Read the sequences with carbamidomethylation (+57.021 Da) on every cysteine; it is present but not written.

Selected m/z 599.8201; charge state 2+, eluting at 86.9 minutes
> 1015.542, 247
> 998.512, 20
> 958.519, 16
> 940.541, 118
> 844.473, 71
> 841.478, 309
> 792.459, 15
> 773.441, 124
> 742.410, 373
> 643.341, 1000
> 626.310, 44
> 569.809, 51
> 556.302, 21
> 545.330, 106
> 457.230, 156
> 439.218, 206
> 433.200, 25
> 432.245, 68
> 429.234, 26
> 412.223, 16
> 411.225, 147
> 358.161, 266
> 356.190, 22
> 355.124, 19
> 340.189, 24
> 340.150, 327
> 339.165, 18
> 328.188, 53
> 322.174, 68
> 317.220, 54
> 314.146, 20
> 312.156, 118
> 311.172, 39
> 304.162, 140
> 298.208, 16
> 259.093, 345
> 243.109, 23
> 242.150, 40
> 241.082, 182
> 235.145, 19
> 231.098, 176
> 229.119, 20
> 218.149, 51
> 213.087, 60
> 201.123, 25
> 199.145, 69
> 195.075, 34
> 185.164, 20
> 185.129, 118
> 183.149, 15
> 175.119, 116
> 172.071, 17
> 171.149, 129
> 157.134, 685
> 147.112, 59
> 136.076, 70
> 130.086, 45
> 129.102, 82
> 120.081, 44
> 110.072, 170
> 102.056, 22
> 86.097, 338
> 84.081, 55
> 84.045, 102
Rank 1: EEVVVPIEER [confident, 99%]
Modifications: none
Molecular formula: C52H87N13O19
Theoretical neutral mass: 1197.6241 Da
Explained intensity: 63%
Bonds covered: 7 of 9
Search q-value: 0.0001
Protein match: Small ribosomal subunit protein uS4 (rpsD, P56011)
Protein positions: 191-200
Peak labels:
mz,ion
175.119,y1
304.162,y2
433.200,y3
643.341,y5
322.174,y5^2
742.410,y6
841.478,y7
940.541,y8
259.093,b2
358.161,b3
457.230,b4
556.302,b5
626.310,y5-17
241.082,b2-18
340.150,b3-18
439.218,b4-18
102.056,a1
231.098,a2
429.234,a4
171.149,VV-28 internal
199.145,VV internal
201.123,EV-28 internal
229.119,EV internal
328.188,EVV internal
340.189,PIE internal
84.045,imm. E-18
86.097,imm. L/I
Probable co-eluting peptide: AIGNAEVIDVAK/2 at m/z 600.34, with y1 147.112, b2 185.129, y2 218.149, b3 242.150, y3 317.220, b4 356.190, y4 432.245, y5 545.330, y7 773.441, y8 844.473, y9 958.519, y10 1015.542

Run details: Sample conditions: organism: Helicobacter pylori. The proteins were cleaved with trypsin.